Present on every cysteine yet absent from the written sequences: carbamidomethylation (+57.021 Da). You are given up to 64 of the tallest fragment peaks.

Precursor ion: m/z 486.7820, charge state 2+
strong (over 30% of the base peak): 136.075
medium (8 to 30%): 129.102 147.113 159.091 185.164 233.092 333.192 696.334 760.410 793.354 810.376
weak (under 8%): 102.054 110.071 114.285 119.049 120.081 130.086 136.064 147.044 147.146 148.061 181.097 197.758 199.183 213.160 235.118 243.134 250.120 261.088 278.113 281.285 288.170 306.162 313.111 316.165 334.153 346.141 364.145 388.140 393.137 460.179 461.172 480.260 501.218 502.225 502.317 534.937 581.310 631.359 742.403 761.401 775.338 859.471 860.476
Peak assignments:
immonium E: 102.054
y1-H2O: 129.102
y1-NH3: 130.086
y1: 147.113
a2: 185.164
b2: 213.160
y4: 502.317
y5: 631.359
y6-H2O: 742.403
y6: 760.410
y7: 859.471
Assignment: LVEEELLK
Reliability: almost certain, 99%
Not ruled out: none close
Molecular formula: C44H77N9O15
Monoisotopic mass: 971.5539 Da
Mass error: -4.6 ppm
Matched intensity: 21%
Bond coverage: 5 of 7
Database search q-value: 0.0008
Source protein: HIRA-interacting protein 3 (Hirip3, G3I4I2)
Location: 53-60
Species: Cricetulus griseus
Precursor neutral mass: 971.549 Da
Stretches of unproven order: E5-L7

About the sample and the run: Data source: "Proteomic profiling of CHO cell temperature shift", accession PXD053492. Source organism: Cricetulus griseus. Conditions of this sample: strain: CHO-K1 (monoclonal antibody producing); material: cells; medium: SFM-II; treatment: 37 °C (no shift). Proteins were proteolysed with trypsin. Fragmentation: HCD; instrument: Orbitrap Eclipse.